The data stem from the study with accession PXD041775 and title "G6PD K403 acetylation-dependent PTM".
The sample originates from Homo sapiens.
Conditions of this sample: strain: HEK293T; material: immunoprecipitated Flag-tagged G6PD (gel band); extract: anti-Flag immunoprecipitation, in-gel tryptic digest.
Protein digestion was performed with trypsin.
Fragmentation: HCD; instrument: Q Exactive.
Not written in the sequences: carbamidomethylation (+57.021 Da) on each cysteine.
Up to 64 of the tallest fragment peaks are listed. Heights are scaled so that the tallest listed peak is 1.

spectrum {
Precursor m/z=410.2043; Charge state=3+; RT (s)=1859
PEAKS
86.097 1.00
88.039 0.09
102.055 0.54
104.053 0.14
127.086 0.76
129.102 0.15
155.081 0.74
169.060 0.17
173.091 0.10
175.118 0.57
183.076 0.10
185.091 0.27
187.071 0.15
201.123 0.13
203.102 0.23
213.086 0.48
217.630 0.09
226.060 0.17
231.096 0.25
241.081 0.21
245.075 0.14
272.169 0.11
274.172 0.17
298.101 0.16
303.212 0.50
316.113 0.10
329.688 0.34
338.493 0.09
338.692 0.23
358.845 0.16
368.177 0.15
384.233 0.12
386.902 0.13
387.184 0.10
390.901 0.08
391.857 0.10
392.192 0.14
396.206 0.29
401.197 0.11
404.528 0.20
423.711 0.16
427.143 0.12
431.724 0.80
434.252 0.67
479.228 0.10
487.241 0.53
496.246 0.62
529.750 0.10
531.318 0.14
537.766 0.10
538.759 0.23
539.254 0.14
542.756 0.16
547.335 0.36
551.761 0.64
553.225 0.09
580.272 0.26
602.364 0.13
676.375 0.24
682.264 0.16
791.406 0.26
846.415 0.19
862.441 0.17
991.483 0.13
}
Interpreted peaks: y1 +R 175.118 | y2 +K 303.212 | y3 +M 434.252 | y3 2+ 217.630 | y4 +L 547.335 | y4 2+ 274.172 | y5 +E 676.375 | y5 2+ 338.692 | y6 +D 791.406 | y6 2+ 396.206 | y7 +A 862.441 | y7 2+ 431.724 | y8 +E 991.483 | y8 2+ 496.246 | y9 2+ +T[-18.0106] 537.766 | y9 3+ 358.845 | b2 +GP 155.081 | b6 553.225 | b7 +E 682.264 | y5-H2O 2+ 329.688 | y8-H2O 2+ 487.241 | a2 127.086 | prec-NH3 3+ 404.528 | int. T[-18.0106]E-CO 185.091 | int. AD 187.071 | int. T[-18.0106]E 213.086 | int. DE 245.075 | int. EAD-H2O 298.101 | int. EAD 316.113 | L/I immonium 86.097 | D immonium 88.039 | E immonium 102.055 | M immonium 104.053
Possible identities: {"GPT[-18.0106]EADELMKR": "80%", "GPTE[-18.0106]ADELMKR": "10%"}
Same sequence; the site is what is uncertain.
Protein: Glucose-6-phosphate 1-dehydrogenase (G6PD, P11413) | Organism: Homo sapiens | Neutral mass: 1227.591 Da